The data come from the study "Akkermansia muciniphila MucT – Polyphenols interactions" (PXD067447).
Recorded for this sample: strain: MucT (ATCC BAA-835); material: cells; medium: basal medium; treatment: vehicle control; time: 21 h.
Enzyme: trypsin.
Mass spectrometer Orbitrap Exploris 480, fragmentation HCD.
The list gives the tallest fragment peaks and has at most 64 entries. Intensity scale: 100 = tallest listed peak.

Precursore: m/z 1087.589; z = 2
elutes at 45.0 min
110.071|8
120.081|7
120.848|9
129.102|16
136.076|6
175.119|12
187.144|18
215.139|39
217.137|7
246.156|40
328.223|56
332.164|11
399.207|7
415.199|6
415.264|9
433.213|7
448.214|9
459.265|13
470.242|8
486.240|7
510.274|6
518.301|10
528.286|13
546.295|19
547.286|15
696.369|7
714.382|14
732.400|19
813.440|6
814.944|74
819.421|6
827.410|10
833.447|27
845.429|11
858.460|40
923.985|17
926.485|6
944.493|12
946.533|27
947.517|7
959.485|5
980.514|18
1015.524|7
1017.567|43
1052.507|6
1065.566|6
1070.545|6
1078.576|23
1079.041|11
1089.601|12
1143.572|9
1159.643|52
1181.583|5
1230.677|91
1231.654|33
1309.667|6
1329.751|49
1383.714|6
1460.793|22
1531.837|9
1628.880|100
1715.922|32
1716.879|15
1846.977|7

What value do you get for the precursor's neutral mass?
2173.163 Da = 2 × (m/z − 1.00728).

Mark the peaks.
175.119 → y1
187.144 → a2
215.139 → b2
246.156 → y2
328.223 → b3
332.164 → internal LMS
399.207 → internal PAMV
448.214 → y4
459.265 → b4
470.242 → internal PAMVA
518.301 → a5
528.286 → b5-H2O
546.295 → b5
547.286 → y5
696.369 → b7-H2O
714.382 → b7
732.400 → y7
814.944 → y17 2+
827.410 → b8-H2O
833.447 → y8
845.429 → b8
858.460 → y18 2+
923.985 → y19 2+
926.485 → b9-H2O
944.493 → b9
946.533 → y9
980.514 → y20 2+
1015.524 → b10
1017.567 → y10
1078.576 → prec-H2O 2+
1159.643 → y12
1230.677 → y13
1329.751 → y14
1460.793 → y15
1531.837 → y16
1628.880 → y17
1715.922 → y18
1846.977 → y19

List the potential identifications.
1) TLLMSPAMVAAAALTGKVSDAR [99%]

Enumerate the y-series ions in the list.
y1, y2, y4, y5, y7, y8, y9, y10, y12, y13, y14, y15, y16, y17, y18, y19 and y20.

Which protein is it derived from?
3-isopropylmalate dehydratase large subunit (leuC, B2UPW8), residues 443 to 464.

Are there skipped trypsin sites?
missed=1; after K17.

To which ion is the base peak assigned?
The ion y17 gives the peak at m/z 1628.880; it corresponds to the last 17 residues (PAMVAAAALTGKVSDAR), charge 1+.